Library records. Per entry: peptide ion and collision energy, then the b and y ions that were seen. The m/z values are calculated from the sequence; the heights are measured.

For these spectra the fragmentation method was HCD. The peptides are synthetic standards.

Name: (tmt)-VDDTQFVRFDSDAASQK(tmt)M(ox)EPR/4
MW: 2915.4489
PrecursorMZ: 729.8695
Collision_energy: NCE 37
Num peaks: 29
175.119 17 y1+
272.172 100 y2+
329.239 6 b1+
401.214 3 y3+
444.266 13 b2+
559.292 30 b3+
595.822 7 b8++
596.321 3 y8++
631.840 8 y9++
660.340 4 b4+
661.337 1 y15+++
689.353 3 y10++
710.360 1 y16+++
726.870 23 b10++
732.869 4 y11++
770.386 3 b11++
786.729 6 y18+++
788.399 13 b5+
790.409 7 b17+++
827.899 28 b12++
863.418 6 b13++
863.917 7 y13++
882.435 6 b19+++
898.936 3 b14++
914.786 1 b20+++
935.467 6 b6+
942.452 1 b15++
1006.482 1 b16++
1034.536 3 b7+

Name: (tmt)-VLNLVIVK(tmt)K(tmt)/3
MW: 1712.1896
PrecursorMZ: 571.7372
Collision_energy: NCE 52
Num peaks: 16
329.239 81 b1+
376.276 44 y1+
416.805 2 y3++
442.323 44 b2+
473.347 4 y4++
522.881 2 y5++
556.366 100 b3+
579.423 6 y6++
669.450 39 b4+
733.534 11 y2+
768.518 22 b5+
832.602 7 y3+
881.602 6 b6+
945.686 5 y4+
980.671 2 b7+
1044.755 3 y5+

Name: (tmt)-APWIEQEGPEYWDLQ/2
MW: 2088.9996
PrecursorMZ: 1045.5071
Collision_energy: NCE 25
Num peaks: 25
147.076 66 y1+
260.160 68 y2+
301.207 54 b1+
375.187 20 y3+
398.260 2 b2+
561.267 34 y4+
584.339 26 b3+
697.423 65 b4+
724.330 12 y5+
826.466 54 b5+
950.425 14 y7+
954.525 51 b6+
1007.447 18 y8+
1083.567 100 b7+
1136.490 3 y9+
1140.589 70 b8+
1237.641 1 b9+
1264.548 3 y10+
1366.684 51 b10+
1393.591 2 y11+
1529.747 43 b11+
1715.827 10 b12+
1789.807 1 y14+
1830.854 10 b13+
1943.938 1 b14+

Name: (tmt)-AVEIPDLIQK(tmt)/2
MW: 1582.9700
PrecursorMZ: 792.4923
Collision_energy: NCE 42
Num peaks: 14
301.207 56 b1+
376.276 27 y1+
400.276 36 b2+
504.334 25 y2+
529.318 100 b3+
617.418 8 y3+
642.402 20 b4+
730.502 10 y4+
845.529 2 y5+
854.482 11 b6+
942.582 16 y6+
967.566 3 b7+
1055.666 2 y7+
1080.650 1 b8+

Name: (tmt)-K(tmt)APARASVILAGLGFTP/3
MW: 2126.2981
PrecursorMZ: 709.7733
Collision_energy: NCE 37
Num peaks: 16
116.071 32 y1+
217.118 20 y2+
491.832 2 b5++
570.866 2 b7++
587.428 4 b1+
620.401 9 b8++
658.465 2 b2+
676.943 24 b9++
733.485 27 b10++
755.518 2 b3+
769.003 27 b11++
797.514 100 b12++
854.056 27 b13++
882.567 81 b14++
956.101 9 b15++
1006.625 3 b16++

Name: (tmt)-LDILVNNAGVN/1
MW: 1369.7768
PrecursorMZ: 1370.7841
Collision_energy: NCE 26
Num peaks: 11
343.254 4 b1+
458.281 18 b2+
571.365 22 b3+
684.449 43 b4+
687.342 3 y7+
783.518 69 b5+
897.561 29 b6+
1011.604 33 b7+
1082.641 56 b8+
1139.662 36 b9+
1238.731 100 b10+

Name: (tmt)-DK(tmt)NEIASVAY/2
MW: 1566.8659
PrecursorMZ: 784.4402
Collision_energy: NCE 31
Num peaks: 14
182.081 3 y1+
253.118 5 y2+
345.197 4 b1+
529.816 22 b5++
565.335 39 b6++
608.851 100 b7++
658.385 54 b8++
693.903 55 b9++
945.541 5 b4+
1058.625 5 b5+
1129.662 6 b6+
1216.694 6 b7+
1223.683 2 y9+
1315.762 2 b8+